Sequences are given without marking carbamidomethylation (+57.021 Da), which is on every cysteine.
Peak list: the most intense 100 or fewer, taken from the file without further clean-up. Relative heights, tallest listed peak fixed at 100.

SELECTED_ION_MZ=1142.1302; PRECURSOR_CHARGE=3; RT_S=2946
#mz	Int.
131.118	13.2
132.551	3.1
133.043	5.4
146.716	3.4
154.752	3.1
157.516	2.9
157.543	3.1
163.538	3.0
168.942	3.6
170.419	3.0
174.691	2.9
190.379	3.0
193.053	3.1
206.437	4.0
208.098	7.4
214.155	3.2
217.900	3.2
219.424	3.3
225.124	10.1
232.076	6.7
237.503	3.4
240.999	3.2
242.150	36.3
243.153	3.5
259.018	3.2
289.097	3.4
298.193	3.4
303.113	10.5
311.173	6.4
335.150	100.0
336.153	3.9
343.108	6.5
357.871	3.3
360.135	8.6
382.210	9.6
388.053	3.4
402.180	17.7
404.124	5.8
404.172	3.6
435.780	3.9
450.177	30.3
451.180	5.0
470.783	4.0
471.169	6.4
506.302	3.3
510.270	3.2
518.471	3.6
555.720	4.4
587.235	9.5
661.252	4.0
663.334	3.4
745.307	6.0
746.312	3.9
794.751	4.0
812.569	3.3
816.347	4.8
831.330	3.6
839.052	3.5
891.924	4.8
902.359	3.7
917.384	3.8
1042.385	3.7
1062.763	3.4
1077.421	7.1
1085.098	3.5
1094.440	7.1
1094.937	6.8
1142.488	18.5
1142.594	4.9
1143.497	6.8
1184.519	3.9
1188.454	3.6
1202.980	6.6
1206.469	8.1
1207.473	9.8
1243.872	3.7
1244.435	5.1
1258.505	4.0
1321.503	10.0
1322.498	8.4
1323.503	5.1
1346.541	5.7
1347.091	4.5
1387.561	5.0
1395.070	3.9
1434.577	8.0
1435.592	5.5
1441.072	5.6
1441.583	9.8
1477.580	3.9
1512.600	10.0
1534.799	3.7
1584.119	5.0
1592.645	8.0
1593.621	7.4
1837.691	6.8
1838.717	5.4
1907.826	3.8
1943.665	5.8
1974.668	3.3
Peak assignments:
- 133.043: imm(C(cam))
- 214.155: a2
- 225.124: b2-NH3
- 232.076: int. CA
- 242.150: b2
- 243.153: b2+i
- 289.097: int. QC
- 303.113: int. CAA
- 335.150: y2
- 336.153: y2+i
- 360.135: int. QCA
- 402.180: b3
- 404.124: int. CQD
- 450.177: y3
- 451.180: y3+i
- 587.235: y4
- 661.252: y11²⁺
- 745.307: y6
- 746.312: y6+i
- 816.347: y7
- 917.384: y8
- 1077.421: y9
- 1094.440: y18²⁺
- 1094.937: y18²⁺+i
- 1188.454: y10-H2O
- 1206.469: y10
- 1207.473: y10+i
- 1321.503: y11
- 1322.498: y11+i
- 1323.503: y11+2i
- 1434.577: y12
- 1435.592: y12+i
- 1441.072: y24²⁺
- 1441.583: y24²⁺+i
- 1837.691: y15
Ranking: {"IQCAAGYEQSEHNVCQDIDECTAGTHN(deam)CR": 0.99}
Chemical formula: C134H206N44O54S4
Mass error: +2.3 ppm
Bond coverage: 15 of 28
Source protein: EGF-containing fibulin-like extracellular matrix protein 1 (EFEMP1, Q12805)
Species: Homo sapiens
Neutral mass: 3423.369 Da

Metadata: Sample organism: Homo sapiens. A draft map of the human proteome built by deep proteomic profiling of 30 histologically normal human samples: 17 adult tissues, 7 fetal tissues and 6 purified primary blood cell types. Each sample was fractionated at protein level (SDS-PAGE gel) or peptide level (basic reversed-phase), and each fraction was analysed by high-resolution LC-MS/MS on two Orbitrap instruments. Recorded for this sample: clinical group: histologically normal; time: adult; material: pancreas; extract: basic reversed-phase peptide fractionation; method: basic reversed-phase fractionation, LTQ Orbitrap Elite; fraction: 18. Proteins were proteolysed with trypsin. Fragmentation = HCD.